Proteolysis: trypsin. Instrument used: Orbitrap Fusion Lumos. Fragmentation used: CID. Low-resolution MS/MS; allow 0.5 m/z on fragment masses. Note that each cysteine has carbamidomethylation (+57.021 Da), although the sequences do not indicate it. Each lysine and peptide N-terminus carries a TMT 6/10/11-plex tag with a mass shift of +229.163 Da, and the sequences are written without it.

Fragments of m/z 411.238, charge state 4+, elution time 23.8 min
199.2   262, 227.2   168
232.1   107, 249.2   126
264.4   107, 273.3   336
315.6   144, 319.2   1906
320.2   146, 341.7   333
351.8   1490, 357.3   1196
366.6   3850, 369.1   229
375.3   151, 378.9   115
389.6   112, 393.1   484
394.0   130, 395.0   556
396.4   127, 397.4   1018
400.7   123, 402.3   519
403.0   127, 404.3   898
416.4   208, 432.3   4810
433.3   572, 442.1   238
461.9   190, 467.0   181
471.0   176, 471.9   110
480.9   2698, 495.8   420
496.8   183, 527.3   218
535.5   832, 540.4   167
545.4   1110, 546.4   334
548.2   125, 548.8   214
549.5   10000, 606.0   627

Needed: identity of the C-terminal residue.
Residue: arginine (R).

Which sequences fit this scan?
  KDEEHILSGR [99%]

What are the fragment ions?
y3 319.2, y4 432.3, y5 545.4, y5^2 273.3, y6^2 341.7, b2^2 351.8, b3^2 416.4, b4^2 480.9, b5^2 549.5, b5^3 366.6, b6^2 606.0, b6^3 404.3, y5-H2O 527.3, y7-H2O^2 397.4, y4 M+1 433.3, y5 M+1 546.4

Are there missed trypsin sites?
The peptide has 1, after K1.

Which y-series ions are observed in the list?
y3, y4, y5 and y6.